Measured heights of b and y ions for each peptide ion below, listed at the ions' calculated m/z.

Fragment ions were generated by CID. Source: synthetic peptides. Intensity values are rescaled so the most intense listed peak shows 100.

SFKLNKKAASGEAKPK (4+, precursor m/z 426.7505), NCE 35
1) 186.634 / 2 <y3^2>
2) 235.108 / 5 <b2>
3) 286.674 / 1 <y5^2>
4) 306.524 / 3 <b8^3>
5) 315.184 / 13 <y6^2>
6) 329.526 / 9 <y10^3>
7) 358.701 / 3 <y7^2>
8) 359.716 / 3 <b6^2>
9) 363.203 / 3 <b3>
10) 372.261 / 5 <y3>
11) 378.221 / 3 <b11^3>
12) 394.219 / 12 <y8^2>
13) 410.238 / 4 <y12^3>
14) 421.235 / 8 <b12^3>
15) 443.298 / 4 <y4>
16) 444.914 / 2 <b13^3>
17) 447.933 / 21 <y13^3>
18) 459.282 / 4 <b8^2>
19) 476.287 / 5 <b4>
20) 487.612 / 1 <b14^3>
21) 490.631 / 100 <y14^3>
22) 493.785 / 15 <y10^2>
23) 494.801 / 7 <b9^2>
24) 519.963 / 2 <b15^3>
25) 538.317 / 4 <b10^2>
26) 539.654 / 56 <y15^3>
27) 557.833 / 2 <y11^2>
28) 566.827 / 4 <b11^2>
29) 572.340 / 2 <y5>
30) 590.330 / 8 <b5>
31) 614.854 / 3 <y12^2>
32) 629.362 / 2 <y6>
33) 631.349 / 12 <b12^2>
34) 671.396 / 6 <y13^2>
35) 716.394 / 4 <y7>
36) 718.425 / 5 <b6>
37) 787.431 / 2 <y8>
38) 858.468 / 1 <y9>

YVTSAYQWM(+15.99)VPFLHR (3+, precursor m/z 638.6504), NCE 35
1) 263.139 / 6 <b2>
2) 335.195 / 2 <y5^2>
3) 522.256 / 2 <b5>
4) 551.287 / 4 <y8^2>
5) 572.330 / 1 <y4>
6) 615.316 / 2 <y9^2>
7) 669.383 / 4 <y5>
8) 696.848 / 11 <y10^2>
9) 732.366 / 6 <y11^2>
10) 775.882 / 12 <y12^2>
11) 826.406 / 100 <y13^2>
12) 875.940 / 2 <y14^2>
13) 1101.566 / 1 <y8>

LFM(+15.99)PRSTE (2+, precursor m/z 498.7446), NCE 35
1) 148.060 / 2 <y1>
2) 261.160 / 21 <b2>
3) 295.151 / 2 <y5^2>
4) 368.668 / 28 <y6^2>
5) 408.195 / 19 <b3>
6) 425.218 / 7 <b7^2>
7) 442.203 / 13 <y7^2>
8) 589.294 / 100 <y5>
9) 661.349 / 2 <b5>
10) 736.329 / 82 <y6>
11) 748.381 / 1 <b6>
12) 849.429 / 5 <b7>
13) 883.398 / 3 <y7>

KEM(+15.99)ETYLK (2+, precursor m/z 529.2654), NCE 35
1) 258.145 / 15 <b2>
2) 260.197 / 12 <y2>
3) 327.179 / 3 <y5^2>
4) 399.671 / 6 <b6^2>
5) 400.697 / 33 <y6^2>
6) 423.260 / 9 <y3>
7) 456.213 / 6 <b7^2>
8) 465.218 / 12 <y7^2>
9) 524.308 / 12 <y4>
10) 635.271 / 9 <b5>
11) 653.350 / 12 <y5>
12) 798.334 / 33 <b6>
13) 800.386 / 48 <y6>
14) 911.418 / 100 <b7>
15) 929.428 / 94 <y7>

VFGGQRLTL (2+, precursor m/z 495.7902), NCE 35
1) 233.150 / 17 <y2>
2) 247.144 / 63 <b2>
3) 304.166 / 7 <b3>
4) 346.234 / 2 <y3>
5) 361.187 / 3 <b4>
6) 372.722 / 7 <y7^2>
7) 379.719 / 2 <b7^2>
8) 430.243 / 47 <b8^2>
9) 446.256 / 56 <y8^2>
10) 502.335 / 12 <y4>
11) 630.393 / 8 <y5>
12) 645.347 / 8 <b6>
13) 687.415 / 19 <y6>
14) 744.436 / 100 <y7>
15) 758.431 / 34 <b7>
16) 859.478 / 12 <b8>
17) 891.505 / 14 <y8>

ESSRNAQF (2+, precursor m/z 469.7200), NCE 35
1) 166.086 / 28 <y1>
2) 230.611 / 1 <b4^2>
3) 294.145 / 6 <y2>
4) 304.114 / 1 <b3>
5) 323.151 / 12 <b6^2>
6) 365.182 / 3 <y3>
7) 387.180 / 27 <b7^2>
8) 405.199 / 5 <y7^2>
9) 460.215 / 100 <b4>
10) 574.258 / 1 <b5>
11) 645.295 / 5 <b6>
12) 722.358 / 2 <y6>
13) 773.354 / 9 <b7>

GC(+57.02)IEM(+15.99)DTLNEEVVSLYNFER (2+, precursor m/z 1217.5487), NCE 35
1) 451.230 / 3 <y3>
2) 565.273 / 14 <y4>
3) 722.248 / 3 <b6>
4) 728.336 / 37 <y5>
5) 823.296 / 3 <b7>
6) 841.420 / 19 <y6>
7) 928.452 / 100 <y7>
8) 936.380 / 7 <b8>
9) 987.959 / 2 <y16^2>
10) 1027.521 / 47 <y8>
11) 1050.423 / 4 <b9>
12) 1052.481 / 2 <y17^2>
13) 1109.023 / 1 <y18^2>
14) 1126.589 / 19 <y9>
15) 1179.466 / 7 <b10>
16) 1255.632 / 14 <y10>
17) 1308.508 / 6 <b11>
18) 1384.674 / 12 <y11>
19) 1407.577 / 13 <b12>
20) 1498.717 / 22 <y12>
21) 1506.645 / 26 <b13>
22) 1593.677 / 5 <b14>
23) 1611.801 / 7 <y13>
24) 1706.761 / 7 <b15>
25) 1712.849 / 6 <y14>
26) 1827.876 / 5 <y15>
27) 1869.824 / 5 <b16>
28) 1974.911 / 2 <y16>
29) 1983.867 / 2 <b17>

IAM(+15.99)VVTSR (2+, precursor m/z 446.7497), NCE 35
1) 175.119 / 31 <y1>
2) 185.128 / 22 <b2>
3) 231.637 / 1 <y4^2>
4) 262.151 / 16 <y2>
5) 332.164 / 54 <b3>
6) 354.689 / 100 <y6^2>
7) 363.199 / 57 <y3>
8) 390.208 / 27 <y7^2>
9) 431.232 / 58 <b4>
10) 462.267 / 67 <y4>
11) 530.301 / 36 <b5>
12) 561.336 / 86 <y5>
13) 631.348 / 8 <b6>
14) 708.371 / 64 <y6>
15) 718.380 / 9 <b7>
16) 779.408 / 18 <y7>

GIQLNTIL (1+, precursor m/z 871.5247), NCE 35
1) 412.255 / 3 <b4>
2) 526.298 / 4 <b5>
3) 573.361 / 1 <y5>
4) 627.346 / 17 <b6>
5) 701.419 / 5 <y6>
6) 740.430 / 100 <b7>